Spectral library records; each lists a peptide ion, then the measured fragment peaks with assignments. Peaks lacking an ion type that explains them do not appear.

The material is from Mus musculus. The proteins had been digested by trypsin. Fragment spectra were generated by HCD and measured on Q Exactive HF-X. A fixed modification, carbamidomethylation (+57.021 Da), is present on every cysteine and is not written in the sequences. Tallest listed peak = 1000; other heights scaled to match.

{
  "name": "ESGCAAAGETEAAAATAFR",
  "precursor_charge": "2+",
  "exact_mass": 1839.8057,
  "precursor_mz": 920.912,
  "moz": [1407.692, 1336.651, 1265.616, 1194.577, 1137.554, 1008.510, 907.463, 778.420, 707.386, 647.244, 636.348, 629.237, 576.210, 565.310, 558.199, 505.173, 494.270, 487.159, 434.137, 416.124, 393.226, 360.135, 322.188, 305.091, 289.097, 175.120, 133.043],
  "height": [175, 430, 767, 1000, 190, 427, 200, 234, 204, 111, 181, 135, 138, 171, 318, 116, 138, 231, 74, 130, 86, 71, 68, 72, 58, 57, 72],
  "annotation": ["y15", "y14", "y13", "y12", "y11", "y10", "y9", "y8", "y7", "b7", "y6", "b7-H2O", "b6", "y5", "b6-H2O", "b5", "y4", "b5-H2O", "b4", "b4-H2O", "y3", "internal GCAA", "y2", "internal SGC", "internal GCA", "y1", "C(cam) immonium"]
}
Confidence: 0.99

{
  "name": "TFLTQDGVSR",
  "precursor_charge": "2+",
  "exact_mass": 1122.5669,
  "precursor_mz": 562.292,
  "moz": [875.459, 858.441, 857.449, 762.375, 661.330, 533.269, 429.228, 418.242, 362.208, 262.152, 249.124, 221.129, 215.139, 175.120, 120.081, 101.072],
  "height": [649, 52, 84, 613, 265, 163, 67, 202, 77, 56, 594, 1000, 89, 104, 163, 60],
  "annotation": ["y8", "y8-NH3", "y8-H2O", "y7", "y6", "y5", "y8-H2O++", "y4", "b3", "y2", "b2", "a2", "internal LT", "y1", "F immonium", "Q immonium"]
}
Confidence: 0.99

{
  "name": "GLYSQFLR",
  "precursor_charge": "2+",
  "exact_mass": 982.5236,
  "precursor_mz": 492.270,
  "moz": [813.425, 650.363, 563.331, 435.272, 417.262, 270.193, 175.119, 171.113, 143.118, 136.076, 120.081, 101.071],
  "height": [344, 352, 119, 78, 223, 131, 149, 129, 333, 732, 1000, 83],
  "annotation": ["y6", "y5", "y4", "y3", "y3-H2O", "y2-H2O", "y1", "b2", "a2", "Y immonium", "F immonium", "Q immonium"]
}
Confidence: 0.99